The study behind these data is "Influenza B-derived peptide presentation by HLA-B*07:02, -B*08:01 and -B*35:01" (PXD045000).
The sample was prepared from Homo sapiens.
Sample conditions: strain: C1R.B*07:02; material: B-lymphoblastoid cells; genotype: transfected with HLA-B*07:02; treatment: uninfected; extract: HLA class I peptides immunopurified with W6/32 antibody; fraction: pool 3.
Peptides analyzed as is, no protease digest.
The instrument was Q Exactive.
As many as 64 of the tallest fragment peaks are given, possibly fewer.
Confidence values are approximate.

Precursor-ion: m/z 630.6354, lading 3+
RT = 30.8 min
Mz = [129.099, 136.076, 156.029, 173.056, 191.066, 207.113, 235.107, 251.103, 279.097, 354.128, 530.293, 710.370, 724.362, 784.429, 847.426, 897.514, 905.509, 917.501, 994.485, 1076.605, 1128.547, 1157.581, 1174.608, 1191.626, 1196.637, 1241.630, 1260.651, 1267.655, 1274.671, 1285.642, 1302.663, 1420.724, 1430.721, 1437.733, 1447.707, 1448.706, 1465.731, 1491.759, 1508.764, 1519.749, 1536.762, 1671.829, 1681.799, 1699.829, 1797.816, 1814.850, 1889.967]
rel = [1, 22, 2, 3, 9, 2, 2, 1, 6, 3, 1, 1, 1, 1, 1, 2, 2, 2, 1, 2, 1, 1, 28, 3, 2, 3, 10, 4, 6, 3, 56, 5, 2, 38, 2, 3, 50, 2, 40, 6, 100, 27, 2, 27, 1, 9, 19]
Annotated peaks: y2 (191.066); y3 (354.128); b10++ (530.293); b11 (1174.608); b12 (1302.663); b13 (1465.731); b14 (1536.762); b15 (1699.829); b16 (1814.850); y2-H2O (173.056); b11-NH3 (1157.581); b12-NH3 (1285.642); b13-H2O (1447.707); b13-NH3 (1448.706); b13-H2O++ (724.362); b14-NH3 (1519.749); b16-NH3 (1797.816); a12 (1274.671); a13 (1437.733); a14 (1508.764); a15 (1671.829); int(YA-CO) (207.113); int(YA) (235.107); int(YD-CO) (251.103); int(YD) (279.097); imm Y (136.076)
Best match: GPDGRLLRGHDQYAYDG (confidence 90%)
Calculated monoisotopic mass: 1888.8816 Da | Precursor mass error: +1.5 ppm | Explained intensity: 87% | Bond coverage: 7 of 16 | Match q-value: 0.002 | Species: Homo sapiens | Precursor neutral mass: 1888.884 Da